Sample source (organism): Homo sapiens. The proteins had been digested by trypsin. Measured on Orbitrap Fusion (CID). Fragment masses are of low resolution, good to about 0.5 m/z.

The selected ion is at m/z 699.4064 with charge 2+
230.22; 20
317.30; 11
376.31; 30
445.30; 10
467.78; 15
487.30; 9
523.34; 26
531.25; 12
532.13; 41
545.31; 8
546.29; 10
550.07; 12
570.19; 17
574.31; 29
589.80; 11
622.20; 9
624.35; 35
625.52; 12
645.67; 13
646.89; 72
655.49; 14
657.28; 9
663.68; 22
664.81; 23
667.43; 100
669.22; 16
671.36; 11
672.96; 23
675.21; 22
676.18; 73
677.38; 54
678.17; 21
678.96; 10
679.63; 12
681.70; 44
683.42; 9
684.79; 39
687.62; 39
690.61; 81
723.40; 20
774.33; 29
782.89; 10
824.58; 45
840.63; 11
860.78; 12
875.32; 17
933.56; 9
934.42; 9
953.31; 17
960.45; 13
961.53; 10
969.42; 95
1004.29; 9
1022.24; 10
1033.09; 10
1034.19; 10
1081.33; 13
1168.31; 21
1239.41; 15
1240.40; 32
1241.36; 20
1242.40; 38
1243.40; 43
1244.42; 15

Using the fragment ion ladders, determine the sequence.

Precursor record: m/z 699.4064 | charge 2+ | neutral mass 1396.798 Da.

Starting from water plus a proton (19.018), the y series reads from the C-terminus:
y1 376.31: +357.29 = K(+229.16)
y2 523.34: +147.03 = F
y3 624.35: +101.01 = T
y4 723.40: +99.05 = V
y5 824.58: +101.18 = T
Remaining mass between the last y ion and MH+: 573.23 = an unresolved gap

We read the b series from the N-terminus, starting from a proton (1.007):
b1 317.30: +316.29 = S with the terminal +229.16
b2 445.30: +128.00 = Q
b3 574.31: +129.01 = E
b4 675.21: +100.90 = T
b5 774.33: +99.12 = V
b6 875.32: +100.99 = T
Gap from the last b ion to MH+ - H2O: 504.47 = maybe F + K(+229.16), or K(+229.16) + M(+15.99); order not shown

The match is the peptide [TMT6plex]-SQETVTFK[TMT6plex]. Its calculated mass is 1396.797 Da.

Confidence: firm, 99%
Peak identities: 317.30: b1, 376.31: y1, 445.30: b2, 523.34: y2, 546.29: a3, 574.31: b3, 624.35: y3, 625.52: y3 13C, 657.28: b4-H2O, 675.21: b4, 690.61: precursor-H2O++, 723.40: y4, 774.33: b5, 824.58: y5, 875.32: b6